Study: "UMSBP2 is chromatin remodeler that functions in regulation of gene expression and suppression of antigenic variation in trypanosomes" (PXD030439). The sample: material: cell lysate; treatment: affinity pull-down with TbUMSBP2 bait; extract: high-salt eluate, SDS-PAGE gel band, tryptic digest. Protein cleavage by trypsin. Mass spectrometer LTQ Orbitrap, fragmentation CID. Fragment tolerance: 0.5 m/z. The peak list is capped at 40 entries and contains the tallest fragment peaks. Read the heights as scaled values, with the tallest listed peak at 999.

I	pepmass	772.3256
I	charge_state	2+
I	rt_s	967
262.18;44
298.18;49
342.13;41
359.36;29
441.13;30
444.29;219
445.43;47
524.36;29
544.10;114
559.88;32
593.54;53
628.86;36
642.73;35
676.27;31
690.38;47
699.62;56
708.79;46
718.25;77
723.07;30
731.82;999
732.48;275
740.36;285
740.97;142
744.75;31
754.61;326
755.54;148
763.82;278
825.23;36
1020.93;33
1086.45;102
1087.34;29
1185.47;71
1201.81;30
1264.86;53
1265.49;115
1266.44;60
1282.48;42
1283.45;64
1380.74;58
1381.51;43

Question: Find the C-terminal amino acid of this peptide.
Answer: K (lysine).

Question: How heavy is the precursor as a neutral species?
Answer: The m/z less the proton mass (1.00728), all multiplied by 2, is 1542.637 Da.

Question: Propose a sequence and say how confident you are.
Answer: QMVVC[+57.0215]C[+57.0215]NKM[+15.9949]DDK
Probability: 0.99

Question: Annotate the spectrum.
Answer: y2 (262.18); b3-NH3 (342.13); b4-NH3 (441.13); y4 (524.36); y8 2+ (544.10); y9 2+ (593.54); y10 2+ (642.73); y8 (1086.45); y8 13C (1087.34); y9 (1185.47); b10-NH3 (1265.49); b10 (1282.48)